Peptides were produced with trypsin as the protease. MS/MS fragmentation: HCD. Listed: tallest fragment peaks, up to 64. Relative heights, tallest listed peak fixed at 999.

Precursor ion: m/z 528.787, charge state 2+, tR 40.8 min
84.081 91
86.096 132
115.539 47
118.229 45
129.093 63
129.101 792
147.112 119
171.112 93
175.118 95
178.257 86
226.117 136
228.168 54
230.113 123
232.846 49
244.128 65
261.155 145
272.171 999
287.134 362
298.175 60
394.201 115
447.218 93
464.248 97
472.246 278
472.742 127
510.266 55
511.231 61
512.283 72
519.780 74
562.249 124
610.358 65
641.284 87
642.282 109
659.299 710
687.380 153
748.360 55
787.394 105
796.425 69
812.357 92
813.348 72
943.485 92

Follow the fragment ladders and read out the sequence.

Converting the precursor at m/z 528.787 (2+) to neutral mass gives 1055.559 Da.

y ions, from the C-terminus, starting at water plus a proton (19.018):
y1 147.112: +128.094 = K
y2 261.155: +114.043 = N
y? 447.218: +186.063 = a gap that may be W, or A + D, or E + G (this step gives no order)
y? 562.249: +115.031 = perhaps D
y? 659.299: +97.050 = P
y? 787.394: +128.095 = K
y? 943.485: +156.091 = a gap that may be R, or G + V (this step gives no order)
Step from the final y ion to the whole peptide (MH+): 113.08 = L/I

b ladder from the N-terminus, baseline proton = 1.007:
b2 171.112: +170.105 = a gap that may be A + V, or G + L/I (this step gives no order)
b? 610.358: +439.246 = an unread stretch
b? 796.425: +186.067 = a gap that may be W, or A + D, or E + G (this step gives no order)
How far from the last b ion to MH+ minus water? 242.13 = a gap that may be E + L/I, or K + N (this step gives no order)

Given the precursor mass, the b ion at 171.112 and the y ion at 943.485 break bonds that are 57.02 apart: G
Given the precursor mass, the b ion at 171.112 and the y ion at 787.394 break bonds that are 99.07 apart: V

Result: LGVKP<gap 115.031><gap 186.067>NK, incomplete where a mass is shown. L is written for L/I.

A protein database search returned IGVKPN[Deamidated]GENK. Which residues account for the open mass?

- N[Deamidated]: calculated 115.027, observed 115.031
- GE: calculated 186.064, observed 186.067
The peptide's calculated mass is 1055.561 Da.

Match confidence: 99%
Fragment annotation:
147.112 y1
261.155 y2
447.218 y4
562.249 y5
659.299 y6
787.394 y7
394.201 y7++
943.485 y9
472.246 y9++
171.112 b2
610.358 b6
796.425 b8
129.101 y1-H2O
244.128 y2-NH3
641.284 y6-H2O
642.282 y6-NH3
519.780 parent-H2O++
84.081 immonium K-NH3
86.096 immonium L/I